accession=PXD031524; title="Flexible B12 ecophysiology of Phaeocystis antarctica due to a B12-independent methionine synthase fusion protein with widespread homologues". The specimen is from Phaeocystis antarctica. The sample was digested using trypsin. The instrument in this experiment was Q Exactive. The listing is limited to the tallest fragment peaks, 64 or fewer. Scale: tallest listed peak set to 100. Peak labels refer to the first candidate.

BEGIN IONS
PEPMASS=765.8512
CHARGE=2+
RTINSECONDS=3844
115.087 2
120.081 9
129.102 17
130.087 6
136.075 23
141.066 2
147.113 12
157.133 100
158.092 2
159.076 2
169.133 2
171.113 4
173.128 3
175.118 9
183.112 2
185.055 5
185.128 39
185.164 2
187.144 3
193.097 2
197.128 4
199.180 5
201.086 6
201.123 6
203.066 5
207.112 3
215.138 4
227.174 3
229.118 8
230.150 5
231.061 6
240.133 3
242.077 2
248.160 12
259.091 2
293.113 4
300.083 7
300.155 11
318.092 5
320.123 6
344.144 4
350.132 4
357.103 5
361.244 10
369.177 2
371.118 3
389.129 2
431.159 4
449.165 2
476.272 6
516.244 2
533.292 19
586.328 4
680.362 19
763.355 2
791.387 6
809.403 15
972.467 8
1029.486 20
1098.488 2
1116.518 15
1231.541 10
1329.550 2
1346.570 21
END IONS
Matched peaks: 120.081 imm F | 129.102 y1-H2O | 130.087 y1-NH3 | 136.075 imm Y | 147.113 y1 | 157.133 a2 | 185.055 int DS-H2O | 185.128 b2 | 187.144 int LT-CO | 197.128 int LT-H2O | 201.123 int LD-CO | 203.066 int DS | 215.138 int LT | 229.118 int LD | 230.150 y2-H2O | 231.061 int DD | 248.160 y2 | 293.113 int YE | 300.083 int DDS-H2O | 300.155 b3 | 318.092 int DDS | 320.123 int FGD | 344.144 int LDD | 350.132 int GYE | 361.244 y3 | 449.165 int EFGD | 476.272 y4 | 533.292 y5 | 680.362 y6 | 791.387 y7-H2O | 809.403 y7 | 972.467 y8 | 1029.486 y9 | 1116.518 y10 | 1231.541 y11 | 1329.550 y12-NH3 | 1346.570 y12
Assignment: ALDDSGYEFGDLTK 99%
Modified residues: none | Calculated monoisotopic mass: 1529.6886 Da | Error: -0.5 ppm | Matched intensity: 85% | Bonds covered: 12 of 13 | Precursor neutral mass: 1529.688 Da